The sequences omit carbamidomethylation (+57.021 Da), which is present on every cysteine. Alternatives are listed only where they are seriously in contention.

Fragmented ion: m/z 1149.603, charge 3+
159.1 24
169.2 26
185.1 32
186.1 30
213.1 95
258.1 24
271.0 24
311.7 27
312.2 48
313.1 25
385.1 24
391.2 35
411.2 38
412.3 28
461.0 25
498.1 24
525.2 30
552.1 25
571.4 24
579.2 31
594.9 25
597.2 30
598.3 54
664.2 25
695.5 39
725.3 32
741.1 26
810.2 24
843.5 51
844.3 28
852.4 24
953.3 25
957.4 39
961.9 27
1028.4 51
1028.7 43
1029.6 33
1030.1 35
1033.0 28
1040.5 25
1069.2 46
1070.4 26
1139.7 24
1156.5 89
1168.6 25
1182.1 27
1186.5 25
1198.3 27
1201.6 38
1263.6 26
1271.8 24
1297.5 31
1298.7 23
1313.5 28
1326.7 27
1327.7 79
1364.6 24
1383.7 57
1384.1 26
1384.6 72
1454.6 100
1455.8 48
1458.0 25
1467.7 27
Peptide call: VIVVWVGTNNHENTAEEVAGGIEAIVQLIN[Deamidated]TR
Assignment confidence: 60%
Other possibilities: VIVVWVGTNNHENTAEEVAGGIEAIVQ[Deamidated]LINTR, probability 10%
Same sequence; the site is what is uncertain.
Observed mass: 3445.787 Da
Assigned peaks (best match): Imm-W = 159.1 | a2 = 185.1 | b2 = 213.1 | y2-H2O = 258.1 | b3 = 312.2 | y3 = 391.2 | b4 = 411.2 | y10²⁺ or b5-H2O = 579.2 | b5 = 597.2 | y8 = 957.4 | y9 = 1028.4 | y24²⁺ = 1297.5 | y12 = 1327.7 | y13 = 1384.6

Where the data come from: Protein digestion was performed with trypsin. Peptides were fragmented with HCD. Fragments were measured at unit resolution, so match them within 0.5 m/z.